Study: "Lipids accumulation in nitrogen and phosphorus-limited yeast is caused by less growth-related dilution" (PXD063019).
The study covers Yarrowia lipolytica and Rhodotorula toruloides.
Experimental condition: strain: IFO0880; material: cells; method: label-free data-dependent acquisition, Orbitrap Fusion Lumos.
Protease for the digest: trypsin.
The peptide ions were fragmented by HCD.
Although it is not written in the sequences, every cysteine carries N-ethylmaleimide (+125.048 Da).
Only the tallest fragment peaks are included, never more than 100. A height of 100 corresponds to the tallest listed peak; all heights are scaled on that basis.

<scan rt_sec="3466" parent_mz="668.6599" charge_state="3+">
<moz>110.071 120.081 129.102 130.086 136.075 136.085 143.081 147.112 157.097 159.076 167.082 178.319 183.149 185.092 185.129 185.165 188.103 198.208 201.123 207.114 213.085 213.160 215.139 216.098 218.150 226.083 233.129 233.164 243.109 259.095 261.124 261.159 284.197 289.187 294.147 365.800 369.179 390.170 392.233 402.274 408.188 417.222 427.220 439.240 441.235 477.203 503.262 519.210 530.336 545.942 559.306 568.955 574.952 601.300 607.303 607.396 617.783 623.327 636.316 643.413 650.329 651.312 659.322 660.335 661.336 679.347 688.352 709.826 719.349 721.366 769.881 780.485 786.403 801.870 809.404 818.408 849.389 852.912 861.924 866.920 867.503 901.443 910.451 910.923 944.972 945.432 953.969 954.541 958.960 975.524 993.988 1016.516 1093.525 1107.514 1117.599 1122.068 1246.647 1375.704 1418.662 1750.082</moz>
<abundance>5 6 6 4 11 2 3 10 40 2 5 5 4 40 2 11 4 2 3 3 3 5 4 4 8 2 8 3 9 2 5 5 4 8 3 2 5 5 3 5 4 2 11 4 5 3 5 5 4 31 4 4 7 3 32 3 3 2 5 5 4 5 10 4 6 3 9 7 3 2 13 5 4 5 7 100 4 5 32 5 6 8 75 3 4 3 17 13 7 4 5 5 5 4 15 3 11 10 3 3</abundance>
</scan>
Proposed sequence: PSPSPYEEYSSHLQLAAK (confidence 99%)
Modified residues: none | Theoretical neutral mass: 2002.9636 Da | Mass error: -2.9 ppm | Matched intensity: 70% | Cleavages seen: 17 of 17
Fragment ions: 110.071 immonium H | 129.102 y1-H2O | 130.086 y1-NH3 | 136.075 immonium Y | 143.081 int(AA) | 147.112 y1 | 157.097 a2 | 167.082 b2-H2O | 185.092 b2 | 185.129 int(LA) | 201.123 y2-NH3 | 218.150 y2 | 233.129 int(PY-CO) | 259.095 int(EE) | 261.124 int(PY) | 289.187 y3 | 369.179 b4 | 390.170 int(PYE) | 402.274 y4 | 477.203 int(SPYE) | 519.210 int(PYEE) | 530.336 y5 | 559.306 y10^2+ | 574.952 y15^3+ | 607.303 y16^3+ | 636.316 y17^3+ | 643.413 y6 | 679.347 y12-H2O^2+ | 688.352 y12^2+ | 769.881 y13^2+ | 780.485 y7 | 801.870 b14^2+ | 809.404 y14-H2O^2+ | 818.408 y14^2+ | 849.389 b15-H2O^2+ | 852.912 y15-H2O^2+ | 861.924 y15^2+ | 867.503 y8 | 901.443 y16-H2O^2+ | 910.451 y16^2+ | 944.972 y17-H2O^2+ | 945.432 y17-NH3^2+ | 953.969 y17^2+ | 954.541 y9 | 1117.599 y10 | 1246.647 y11 | 1375.704 y12